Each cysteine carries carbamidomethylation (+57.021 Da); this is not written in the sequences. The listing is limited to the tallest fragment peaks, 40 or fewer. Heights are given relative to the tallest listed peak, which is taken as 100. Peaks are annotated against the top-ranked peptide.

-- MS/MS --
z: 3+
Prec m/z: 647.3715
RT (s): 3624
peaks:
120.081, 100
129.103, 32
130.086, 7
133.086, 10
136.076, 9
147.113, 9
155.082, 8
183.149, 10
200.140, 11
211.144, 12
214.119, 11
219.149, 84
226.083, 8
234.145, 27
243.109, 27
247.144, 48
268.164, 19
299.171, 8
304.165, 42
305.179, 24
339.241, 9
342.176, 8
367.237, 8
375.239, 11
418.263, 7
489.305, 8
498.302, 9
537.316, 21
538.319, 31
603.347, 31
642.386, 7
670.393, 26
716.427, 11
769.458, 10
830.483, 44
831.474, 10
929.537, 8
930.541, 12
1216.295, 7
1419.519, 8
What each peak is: 120.081 = immonium F, 219.149 = a2, 247.144 = b2, 830.483 = y8, 304.165 = b3, 129.103 = y1-H2O, 603.347 = y6, 243.109 = internal-NQ, 234.145 = y2, 670.393 = b7, 305.179 = y3, 268.164 = internal-GPL, 211.144 = internal-PL, 214.119 = internal-VN, 716.427 = y7, 769.458 = b8, 183.149 = internal-PL-CO, 147.113 = y1, 155.082 = internal-GP, 929.537 = y9, 299.171 = internal-INA, 489.305 = y5, 342.176 = internal-VNQ, 130.086 = y1-NH3, 418.263 = y4
Best match: VFGVGPLVNQVNINALASK - secure
Elemental formula: C88H146N24O25; Mass error: +1.8 ppm; Explained intensity: 78%; Bonds covered: 13 of 18; Protein match: Complement factor B (CFB, P00751); Organism: Homo sapiens; Observed mass: 1939.093 Da; Order taken from the database: V1-F2, V4-L7, N9-Q10

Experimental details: The sample is from Homo sapiens. Fragmentation mode: HCD.